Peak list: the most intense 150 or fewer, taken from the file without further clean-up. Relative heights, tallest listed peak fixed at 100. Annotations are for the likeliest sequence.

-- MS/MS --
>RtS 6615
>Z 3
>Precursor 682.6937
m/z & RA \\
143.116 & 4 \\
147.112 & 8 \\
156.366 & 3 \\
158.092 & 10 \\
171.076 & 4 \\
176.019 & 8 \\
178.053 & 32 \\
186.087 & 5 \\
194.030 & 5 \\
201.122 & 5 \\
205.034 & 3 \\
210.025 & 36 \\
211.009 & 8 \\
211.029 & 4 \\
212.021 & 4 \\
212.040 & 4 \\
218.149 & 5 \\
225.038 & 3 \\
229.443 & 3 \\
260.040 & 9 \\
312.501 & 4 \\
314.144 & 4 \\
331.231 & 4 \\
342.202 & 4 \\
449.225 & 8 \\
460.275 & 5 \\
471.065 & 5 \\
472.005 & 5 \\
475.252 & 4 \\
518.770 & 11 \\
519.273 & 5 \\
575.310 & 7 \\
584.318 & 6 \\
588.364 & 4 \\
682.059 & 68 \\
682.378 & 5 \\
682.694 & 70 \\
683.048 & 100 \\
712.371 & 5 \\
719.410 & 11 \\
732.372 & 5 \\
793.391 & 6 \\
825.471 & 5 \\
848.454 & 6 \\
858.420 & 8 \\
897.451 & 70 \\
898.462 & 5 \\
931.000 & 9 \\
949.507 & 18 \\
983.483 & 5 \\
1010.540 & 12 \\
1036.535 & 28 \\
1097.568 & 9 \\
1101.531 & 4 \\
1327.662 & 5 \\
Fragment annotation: 147.11 [y(1)], 218.15 [y(2)], 331.23 [y(3)], 460.28 [y(4)], 588.36 [y(5)], 719.41 [y(6)], 848.45 [y(7)], 949.51 [y(8)], 475.25 [y(8)^2], 1036.54 [y(9)], 518.77 [y(9)^2], 575.31 [y(10)^2], 931.00 [y(17)^2], 186.09 [b(2)], 314.14 [b(3)], 897.45 [b(9)], 449.23 [b(9)^2], 1010.54 [b(10)], 1097.57 [b(11)], 1327.66 [b(13)], 858.42 [b(16)^2], 201.12 [y(2)-NH3], 158.09 [a(2)], 682.69 [precursor^3], 519.27 [y(9)^2+i], 898.46 [b(9)+i]
Top candidate: NAQARGLADISTEMKELAK (confidence 0.99)
PTMs: none; Molecular formula: C85H148N26O30S; Error: +0.8 ppm; Precursor neutral mass: 2045.059 Da

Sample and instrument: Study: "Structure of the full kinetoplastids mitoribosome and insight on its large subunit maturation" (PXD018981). The study's record names Leishmania tarentolae and Trypanosoma cruzi cruzi. The protein sample was treated with trypsin for digestion. Instrument used: Q Exactive.